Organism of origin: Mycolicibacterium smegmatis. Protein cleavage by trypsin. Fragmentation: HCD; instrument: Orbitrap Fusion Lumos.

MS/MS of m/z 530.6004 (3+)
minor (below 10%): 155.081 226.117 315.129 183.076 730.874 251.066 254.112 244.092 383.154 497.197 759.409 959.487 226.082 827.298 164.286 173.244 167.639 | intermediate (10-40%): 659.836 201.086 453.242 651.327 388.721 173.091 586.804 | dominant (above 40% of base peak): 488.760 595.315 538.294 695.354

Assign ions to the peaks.
388.72 -> y7++, 453.24 -> y8++, 488.76 -> y9++, 538.29 -> y10++, 595.32 -> y11++, 659.84 -> y12++, 695.35 -> y13++, 730.87 -> y14++, 201.09 -> b2, 759.41 -> y7-NH3, 959.49 -> y9-NH3, 586.80 -> y11-NH3++, 651.33 -> y12-NH3++, 183.08 -> b2-H2O, 254.11 -> b3-H2O, 383.15 -> b4-H2O, 497.20 -> b5-H2O, 173.09 -> a2, 226.08 -> int EN-H2O, 244.09 -> int EN, 315.13 -> int AEN

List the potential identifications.
EAAENVAESLTRGSR
P(correct): 0.99
Lower-ranked matches: none in contention

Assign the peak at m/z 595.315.
The signal at m/z 595.315 corresponds to y11++, namely the last 11 residues (NVAESLTRGSR), charge 2+.

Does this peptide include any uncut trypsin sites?
Uncut after R12; total 1.

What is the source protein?
Single-stranded DNA-binding protein (ssb, Q9AFI5), residues 62 to 76.

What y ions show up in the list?
y7, y8, y9, y10, y11, y12, y13 and y14.